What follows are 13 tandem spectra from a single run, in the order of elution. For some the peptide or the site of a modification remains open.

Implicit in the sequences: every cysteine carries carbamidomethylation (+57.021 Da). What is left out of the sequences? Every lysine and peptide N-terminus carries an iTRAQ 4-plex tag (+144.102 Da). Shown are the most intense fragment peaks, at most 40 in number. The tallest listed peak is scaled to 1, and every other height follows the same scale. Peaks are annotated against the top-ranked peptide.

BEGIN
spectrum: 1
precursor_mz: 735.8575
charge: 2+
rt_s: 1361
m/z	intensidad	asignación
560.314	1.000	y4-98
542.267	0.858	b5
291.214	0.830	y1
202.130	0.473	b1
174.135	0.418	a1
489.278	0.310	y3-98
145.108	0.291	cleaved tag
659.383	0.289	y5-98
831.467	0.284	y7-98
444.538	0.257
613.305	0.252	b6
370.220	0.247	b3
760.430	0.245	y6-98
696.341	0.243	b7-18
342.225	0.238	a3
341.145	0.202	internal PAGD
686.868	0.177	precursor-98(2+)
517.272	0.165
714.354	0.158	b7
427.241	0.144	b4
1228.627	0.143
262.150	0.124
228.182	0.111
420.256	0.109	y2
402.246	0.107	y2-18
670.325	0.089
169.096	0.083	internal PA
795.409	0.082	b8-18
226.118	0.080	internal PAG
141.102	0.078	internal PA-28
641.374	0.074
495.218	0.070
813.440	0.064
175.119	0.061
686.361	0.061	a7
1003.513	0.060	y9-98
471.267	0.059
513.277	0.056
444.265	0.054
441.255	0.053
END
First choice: GPAGDATVAS(+79.97)EK (very strong, 99%)
Modified residues: phosphorylation on S10
Bond coverage: 8 of 11
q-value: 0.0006
Observed mass: 1469.700 Da

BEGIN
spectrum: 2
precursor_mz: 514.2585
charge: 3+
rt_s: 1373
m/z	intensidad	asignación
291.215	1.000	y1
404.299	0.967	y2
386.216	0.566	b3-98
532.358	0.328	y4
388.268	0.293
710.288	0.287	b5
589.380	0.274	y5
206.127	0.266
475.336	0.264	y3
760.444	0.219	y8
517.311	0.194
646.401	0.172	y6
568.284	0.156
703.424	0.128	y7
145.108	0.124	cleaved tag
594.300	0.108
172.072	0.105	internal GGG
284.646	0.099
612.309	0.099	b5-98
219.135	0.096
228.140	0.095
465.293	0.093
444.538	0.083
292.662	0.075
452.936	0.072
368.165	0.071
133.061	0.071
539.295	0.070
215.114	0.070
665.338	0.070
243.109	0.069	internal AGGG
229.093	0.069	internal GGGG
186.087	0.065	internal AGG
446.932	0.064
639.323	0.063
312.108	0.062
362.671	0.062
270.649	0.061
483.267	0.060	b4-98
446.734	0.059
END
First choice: ATS(+79.97)PEAGGGGGALK (moderate, 80%); or AT(+79.97)SPEAGGGGGALK (very weak, 15%)
Observed mass: 1539.754 Da

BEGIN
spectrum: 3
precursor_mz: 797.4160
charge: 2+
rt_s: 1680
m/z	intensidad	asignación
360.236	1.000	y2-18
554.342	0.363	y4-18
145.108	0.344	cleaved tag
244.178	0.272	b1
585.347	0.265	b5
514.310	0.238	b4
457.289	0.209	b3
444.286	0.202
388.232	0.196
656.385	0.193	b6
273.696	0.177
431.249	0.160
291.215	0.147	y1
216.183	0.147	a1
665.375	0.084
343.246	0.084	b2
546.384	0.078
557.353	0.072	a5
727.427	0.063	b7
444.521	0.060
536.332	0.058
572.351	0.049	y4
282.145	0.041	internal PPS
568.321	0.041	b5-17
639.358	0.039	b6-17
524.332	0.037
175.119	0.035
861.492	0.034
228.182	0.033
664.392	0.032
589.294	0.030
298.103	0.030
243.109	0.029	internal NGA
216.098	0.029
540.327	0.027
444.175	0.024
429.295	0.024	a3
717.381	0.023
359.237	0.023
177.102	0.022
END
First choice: VVNGAAAS(+79.97)QPPSK (weak, 55%); or VVNGAAASQPPS(+79.97)K (weak, 40%)
Observed mass: 1592.817 Da

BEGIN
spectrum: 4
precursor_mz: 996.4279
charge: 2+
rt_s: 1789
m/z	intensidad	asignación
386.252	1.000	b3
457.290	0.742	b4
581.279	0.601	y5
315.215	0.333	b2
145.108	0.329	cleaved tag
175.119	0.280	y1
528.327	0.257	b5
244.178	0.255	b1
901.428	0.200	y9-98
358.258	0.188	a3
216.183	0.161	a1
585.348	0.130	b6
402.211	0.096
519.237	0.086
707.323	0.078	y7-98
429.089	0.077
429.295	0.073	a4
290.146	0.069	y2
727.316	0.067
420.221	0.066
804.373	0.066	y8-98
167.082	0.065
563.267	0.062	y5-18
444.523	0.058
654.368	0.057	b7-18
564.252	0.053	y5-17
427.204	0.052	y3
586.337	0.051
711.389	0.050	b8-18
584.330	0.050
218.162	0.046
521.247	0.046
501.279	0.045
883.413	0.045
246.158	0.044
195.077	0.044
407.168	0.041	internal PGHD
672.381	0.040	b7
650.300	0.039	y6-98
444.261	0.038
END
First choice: VAAAAGSGPS(+79.97)PPGS(+79.97)PGHDR (moderate, 75%); or VAAAAGS(+79.97)GPSPPGS(+79.97)PGHDR (very weak, 25%)
Observed mass: 1990.841 Da

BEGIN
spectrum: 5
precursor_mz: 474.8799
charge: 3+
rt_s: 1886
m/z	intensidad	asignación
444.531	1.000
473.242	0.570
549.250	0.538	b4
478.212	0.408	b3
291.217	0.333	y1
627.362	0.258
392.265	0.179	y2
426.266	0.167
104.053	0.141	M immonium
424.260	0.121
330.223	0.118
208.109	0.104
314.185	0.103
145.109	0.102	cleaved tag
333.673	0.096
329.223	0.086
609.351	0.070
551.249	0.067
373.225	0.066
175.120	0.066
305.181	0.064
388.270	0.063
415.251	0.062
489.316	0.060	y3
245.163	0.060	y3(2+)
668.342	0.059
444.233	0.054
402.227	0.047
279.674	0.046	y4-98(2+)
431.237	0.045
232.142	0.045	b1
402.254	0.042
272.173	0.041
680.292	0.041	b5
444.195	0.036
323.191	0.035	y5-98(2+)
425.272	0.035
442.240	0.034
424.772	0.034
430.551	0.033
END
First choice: SMDAMSS(+79.97)PTK (strong, 95%)
Modified residues: phosphorylation on S7
Bond coverage: 7 of 9
Observed mass: 1421.618 Da

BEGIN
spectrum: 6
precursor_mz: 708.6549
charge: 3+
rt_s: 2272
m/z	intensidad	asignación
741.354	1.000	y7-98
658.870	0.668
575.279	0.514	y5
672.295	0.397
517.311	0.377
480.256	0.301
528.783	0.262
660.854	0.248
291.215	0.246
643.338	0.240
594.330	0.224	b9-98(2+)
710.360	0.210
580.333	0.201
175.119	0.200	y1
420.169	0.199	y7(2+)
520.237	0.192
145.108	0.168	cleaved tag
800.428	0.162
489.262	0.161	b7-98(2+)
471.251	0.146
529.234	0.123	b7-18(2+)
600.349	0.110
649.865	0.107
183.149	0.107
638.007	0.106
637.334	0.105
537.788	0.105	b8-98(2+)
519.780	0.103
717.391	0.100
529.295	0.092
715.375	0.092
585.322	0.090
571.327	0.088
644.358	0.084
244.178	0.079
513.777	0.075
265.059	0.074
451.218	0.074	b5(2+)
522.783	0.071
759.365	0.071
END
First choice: T(+79.97)SSKESSPIPS(+79.97)PTSDR (very weak, 30%); or TS(+79.97)SKESSPIPS(+79.97)PTSDR (very weak, 25%); or TSS(+79.97)KESSPIPS(+79.97)PTSDR (very weak, 15%); or TSSKESS(+79.97)PIPS(+79.97)PTSDR (very weak, 10%); or another sequence or form (very weak, 20%)
Observed mass: 2122.943 Da

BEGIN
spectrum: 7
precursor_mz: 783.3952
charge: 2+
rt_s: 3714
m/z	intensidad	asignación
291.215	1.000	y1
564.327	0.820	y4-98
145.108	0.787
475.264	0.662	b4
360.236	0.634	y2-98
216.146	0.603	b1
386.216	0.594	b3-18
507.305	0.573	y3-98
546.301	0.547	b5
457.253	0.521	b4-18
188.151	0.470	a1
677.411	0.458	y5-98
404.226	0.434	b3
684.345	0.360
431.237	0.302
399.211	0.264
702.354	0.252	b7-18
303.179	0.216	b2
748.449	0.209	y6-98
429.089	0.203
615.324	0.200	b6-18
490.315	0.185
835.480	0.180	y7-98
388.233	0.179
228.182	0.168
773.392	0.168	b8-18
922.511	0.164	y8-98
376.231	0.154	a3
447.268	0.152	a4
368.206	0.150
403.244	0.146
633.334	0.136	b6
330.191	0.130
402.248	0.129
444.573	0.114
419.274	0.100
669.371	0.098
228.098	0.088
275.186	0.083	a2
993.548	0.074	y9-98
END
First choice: ASTAASSALGFS(+79.97)K (very strong, 99%)
Modified residues: phosphorylation on S12
Bond coverage: 7 of 12
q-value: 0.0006
Observed mass: 1564.776 Da

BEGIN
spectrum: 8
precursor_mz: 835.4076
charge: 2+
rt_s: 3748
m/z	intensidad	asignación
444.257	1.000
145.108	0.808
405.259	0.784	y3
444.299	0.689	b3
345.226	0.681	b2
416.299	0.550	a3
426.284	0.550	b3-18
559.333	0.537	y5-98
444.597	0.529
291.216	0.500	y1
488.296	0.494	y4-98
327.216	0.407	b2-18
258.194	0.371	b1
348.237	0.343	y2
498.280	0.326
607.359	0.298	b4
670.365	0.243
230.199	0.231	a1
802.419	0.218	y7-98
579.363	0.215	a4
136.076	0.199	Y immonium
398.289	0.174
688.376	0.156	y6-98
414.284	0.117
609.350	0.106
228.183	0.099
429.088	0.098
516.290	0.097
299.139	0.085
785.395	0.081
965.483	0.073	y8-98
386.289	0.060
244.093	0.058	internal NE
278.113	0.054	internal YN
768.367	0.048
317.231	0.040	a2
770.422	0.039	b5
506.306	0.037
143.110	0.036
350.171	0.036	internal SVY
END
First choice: ISVYYNEAT(+79.97)GGK (very strong, 99%)
Modified residues: phosphorylation on T9
Bond coverage: 8 of 11
Observed mass: 1668.801 Da

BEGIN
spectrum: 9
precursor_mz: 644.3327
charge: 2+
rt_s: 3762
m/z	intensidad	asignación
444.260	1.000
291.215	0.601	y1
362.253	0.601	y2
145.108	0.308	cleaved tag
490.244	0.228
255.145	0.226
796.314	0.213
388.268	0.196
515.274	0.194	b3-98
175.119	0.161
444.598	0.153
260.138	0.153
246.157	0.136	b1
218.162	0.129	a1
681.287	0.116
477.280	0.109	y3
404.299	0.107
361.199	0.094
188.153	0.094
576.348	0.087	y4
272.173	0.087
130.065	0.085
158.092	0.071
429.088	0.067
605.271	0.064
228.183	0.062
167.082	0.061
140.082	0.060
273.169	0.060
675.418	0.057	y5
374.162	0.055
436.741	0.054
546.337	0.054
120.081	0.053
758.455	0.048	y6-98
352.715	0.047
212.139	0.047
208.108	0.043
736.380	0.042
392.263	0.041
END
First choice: TWT(+79.97)VVDAK (very strong, 99%)
Modified residues: phosphorylation on T3
Bond coverage: 6 of 7
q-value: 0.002
Observed mass: 1286.651 Da

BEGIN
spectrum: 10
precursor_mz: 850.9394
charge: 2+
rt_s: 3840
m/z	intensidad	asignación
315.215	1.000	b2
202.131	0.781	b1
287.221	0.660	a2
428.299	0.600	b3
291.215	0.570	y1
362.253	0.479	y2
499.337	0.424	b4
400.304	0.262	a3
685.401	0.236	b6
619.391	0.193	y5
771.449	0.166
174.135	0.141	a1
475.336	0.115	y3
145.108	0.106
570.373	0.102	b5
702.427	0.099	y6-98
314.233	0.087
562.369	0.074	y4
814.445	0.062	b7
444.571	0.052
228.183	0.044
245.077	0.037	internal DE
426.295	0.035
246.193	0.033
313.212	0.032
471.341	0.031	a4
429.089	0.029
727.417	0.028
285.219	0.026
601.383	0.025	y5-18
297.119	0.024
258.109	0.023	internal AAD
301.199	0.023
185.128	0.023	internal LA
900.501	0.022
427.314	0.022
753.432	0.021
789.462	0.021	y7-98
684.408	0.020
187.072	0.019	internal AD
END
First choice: GILAADEST(+79.97)GSIAK (moderate, 65%); or GILAADES(+79.97)TGSIAK (very weak, 30%)
Observed mass: 1699.864 Da

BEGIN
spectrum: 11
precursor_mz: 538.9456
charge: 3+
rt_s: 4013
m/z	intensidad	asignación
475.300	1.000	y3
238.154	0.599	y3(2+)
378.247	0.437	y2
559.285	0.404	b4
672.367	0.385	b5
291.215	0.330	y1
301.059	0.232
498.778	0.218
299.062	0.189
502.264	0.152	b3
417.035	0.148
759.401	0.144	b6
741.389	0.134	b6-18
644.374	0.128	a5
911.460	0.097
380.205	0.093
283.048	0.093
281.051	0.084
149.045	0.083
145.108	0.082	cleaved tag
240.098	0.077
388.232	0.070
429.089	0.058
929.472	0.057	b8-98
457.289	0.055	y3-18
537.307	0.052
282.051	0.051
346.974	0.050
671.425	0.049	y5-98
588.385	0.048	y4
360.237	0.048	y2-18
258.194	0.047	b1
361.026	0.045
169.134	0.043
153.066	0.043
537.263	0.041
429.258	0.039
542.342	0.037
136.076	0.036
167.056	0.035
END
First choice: IEDGISST(+79.97)LPSK (moderate, 75%); or IEDGISS(+79.97)TLPSK (very weak, 20%)
Observed mass: 1613.815 Da

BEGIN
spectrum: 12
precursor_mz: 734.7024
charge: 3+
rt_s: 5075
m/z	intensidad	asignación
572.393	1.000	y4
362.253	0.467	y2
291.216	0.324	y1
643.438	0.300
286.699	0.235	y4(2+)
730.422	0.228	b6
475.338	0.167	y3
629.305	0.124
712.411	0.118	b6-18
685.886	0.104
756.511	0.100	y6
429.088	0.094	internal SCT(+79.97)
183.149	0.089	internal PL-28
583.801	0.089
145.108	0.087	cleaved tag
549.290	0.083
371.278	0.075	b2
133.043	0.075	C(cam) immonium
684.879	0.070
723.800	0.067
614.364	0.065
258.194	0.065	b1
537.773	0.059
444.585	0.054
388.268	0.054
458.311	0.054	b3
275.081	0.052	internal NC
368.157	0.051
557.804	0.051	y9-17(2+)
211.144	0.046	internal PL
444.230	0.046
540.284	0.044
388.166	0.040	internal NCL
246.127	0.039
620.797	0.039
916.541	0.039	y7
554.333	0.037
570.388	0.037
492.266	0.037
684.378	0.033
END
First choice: IISNASCT(+79.97)TNCLAPLAK (moderate, 65%); or IISNASCTT(+79.97)NCLAPLAK (very weak, 30%)
Observed mass: 2201.085 Da

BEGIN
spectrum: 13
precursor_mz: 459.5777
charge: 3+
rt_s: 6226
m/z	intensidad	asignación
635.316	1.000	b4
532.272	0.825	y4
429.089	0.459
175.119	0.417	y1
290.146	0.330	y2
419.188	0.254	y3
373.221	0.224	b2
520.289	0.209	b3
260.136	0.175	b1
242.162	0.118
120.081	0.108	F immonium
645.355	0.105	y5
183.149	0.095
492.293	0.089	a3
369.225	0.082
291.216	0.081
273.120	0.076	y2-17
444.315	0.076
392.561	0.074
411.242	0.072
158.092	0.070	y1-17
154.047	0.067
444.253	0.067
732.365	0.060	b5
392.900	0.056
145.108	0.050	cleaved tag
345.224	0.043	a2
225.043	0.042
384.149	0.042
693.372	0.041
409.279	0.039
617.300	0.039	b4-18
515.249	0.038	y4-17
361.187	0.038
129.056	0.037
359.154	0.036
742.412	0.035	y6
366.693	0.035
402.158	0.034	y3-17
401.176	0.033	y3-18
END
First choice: DLFDPIIEDR (very strong, 99%)
Modified residues: only the fixed ones
Bond coverage: 9 of 9
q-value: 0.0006
Observed mass: 1375.711 Da

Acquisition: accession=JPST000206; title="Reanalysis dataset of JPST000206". The sample material stems from Homo sapiens. Quantitative phosphoproteomics comparing a metastatic clone of the colorectal cancer cell line HCT116 with its non-metastatic parent clone. Sample conditions: strain: HCT116; material: cells; extract: IMAC phosphopeptide enrichment; itraq mix: metastatic clone (116, 117) and non-metastatic parent clone (114, 115). Cleaved with trypsin. Analysis was carried out on LTQ Orbitrap Velos.